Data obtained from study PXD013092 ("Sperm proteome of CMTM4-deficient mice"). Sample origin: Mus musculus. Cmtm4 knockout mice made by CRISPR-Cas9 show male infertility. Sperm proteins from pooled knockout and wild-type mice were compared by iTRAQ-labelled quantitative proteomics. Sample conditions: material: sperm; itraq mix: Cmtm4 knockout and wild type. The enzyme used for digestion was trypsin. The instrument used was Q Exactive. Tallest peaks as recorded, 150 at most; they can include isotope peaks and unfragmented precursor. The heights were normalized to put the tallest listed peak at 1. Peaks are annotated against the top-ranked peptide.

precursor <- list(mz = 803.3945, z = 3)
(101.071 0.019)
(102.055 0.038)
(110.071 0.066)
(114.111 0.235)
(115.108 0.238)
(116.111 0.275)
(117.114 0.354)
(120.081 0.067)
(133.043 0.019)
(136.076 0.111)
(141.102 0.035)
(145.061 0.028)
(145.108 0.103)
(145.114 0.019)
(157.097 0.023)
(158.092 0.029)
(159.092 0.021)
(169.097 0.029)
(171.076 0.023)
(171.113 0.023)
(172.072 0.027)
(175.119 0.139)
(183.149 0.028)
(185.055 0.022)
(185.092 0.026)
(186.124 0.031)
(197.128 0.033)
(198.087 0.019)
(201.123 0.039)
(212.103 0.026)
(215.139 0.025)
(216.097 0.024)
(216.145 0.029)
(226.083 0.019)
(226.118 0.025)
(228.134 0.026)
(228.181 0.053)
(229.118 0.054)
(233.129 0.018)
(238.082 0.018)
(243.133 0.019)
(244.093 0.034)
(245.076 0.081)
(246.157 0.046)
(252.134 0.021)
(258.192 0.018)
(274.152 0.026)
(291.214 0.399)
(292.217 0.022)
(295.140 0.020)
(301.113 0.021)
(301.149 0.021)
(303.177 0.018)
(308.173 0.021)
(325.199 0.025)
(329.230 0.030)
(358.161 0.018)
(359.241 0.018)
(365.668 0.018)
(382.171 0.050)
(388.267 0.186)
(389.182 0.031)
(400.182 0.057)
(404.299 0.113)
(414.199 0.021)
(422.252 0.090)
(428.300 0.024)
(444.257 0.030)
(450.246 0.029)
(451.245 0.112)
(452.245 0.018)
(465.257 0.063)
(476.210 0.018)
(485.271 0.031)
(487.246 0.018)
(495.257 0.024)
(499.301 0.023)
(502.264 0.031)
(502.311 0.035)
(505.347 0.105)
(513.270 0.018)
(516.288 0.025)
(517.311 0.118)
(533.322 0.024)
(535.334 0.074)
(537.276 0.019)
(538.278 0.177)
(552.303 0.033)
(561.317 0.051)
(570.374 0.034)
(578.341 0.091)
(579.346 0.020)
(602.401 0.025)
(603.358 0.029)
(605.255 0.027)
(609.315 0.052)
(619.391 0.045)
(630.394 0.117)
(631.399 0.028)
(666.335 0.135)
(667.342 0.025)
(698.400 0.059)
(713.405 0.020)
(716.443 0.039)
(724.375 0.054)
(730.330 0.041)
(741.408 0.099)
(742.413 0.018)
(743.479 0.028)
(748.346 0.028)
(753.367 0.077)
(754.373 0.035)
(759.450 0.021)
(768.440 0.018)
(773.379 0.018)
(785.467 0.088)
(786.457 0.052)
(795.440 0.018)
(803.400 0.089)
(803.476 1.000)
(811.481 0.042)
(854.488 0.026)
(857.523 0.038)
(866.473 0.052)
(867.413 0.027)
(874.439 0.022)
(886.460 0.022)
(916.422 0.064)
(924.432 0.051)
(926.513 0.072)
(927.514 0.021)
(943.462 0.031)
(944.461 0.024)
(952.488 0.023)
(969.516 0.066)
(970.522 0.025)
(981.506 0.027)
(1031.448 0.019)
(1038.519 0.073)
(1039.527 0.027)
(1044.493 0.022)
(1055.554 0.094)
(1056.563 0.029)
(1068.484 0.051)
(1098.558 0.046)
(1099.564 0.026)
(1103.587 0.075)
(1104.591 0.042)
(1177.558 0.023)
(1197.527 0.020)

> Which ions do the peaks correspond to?
291.214 is y1+ +K(+144.10), 451.245 is y2+ +C(+57.02), 538.278 is y3+ +S, 609.315 is y4+ +A, 666.335 is y5+ +G, 753.367 is y6+ +S, 867.413 is y7+ +N, 924.432 is y8+ +G, 1068.484 is y10+ +GS, 1197.527 is y11+ +E, 308.173 is b1+ +(+144.10)-Y, 465.257 is b2+ +R(+0.98), 233.129 is b2++, 578.341 is b3+ +L, 741.408 is b4+ +Y, 854.488 is b5+ +L, 969.516 is b6+ +D, 1098.558 is b7+ +E, 561.317 is b3-NH3+, 724.375 is b4-NH3+, 952.488 is b6-NH3+, 713.405 is a4+, 198.087 is int(SGA-H2O), 216.097 is int(SGA), 358.161 is int(LDE), 102.055 is E immonium, 133.043 is C(cam) immonium, 136.076 is Y immonium, 145.108 is tag ion, 114.111 is tag reporter, 115.108 is tag reporter, 116.111 is tag reporter, 117.114 is tag reporter, 292.217 is y1+ 13C, 452.245 is y2+ 13C, 579.346 is b3+ 13C, 667.342 is y5+ 13C, 742.413 is b4+ 13C, 754.373 is y6+ 13C, 970.522 is b6+ 13C, 1099.564 is b7+ 13C

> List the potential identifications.
(+144.10)-YR(+0.98)LYLDELEGSGNSGASC(+57.02)K(+144.10) [90%]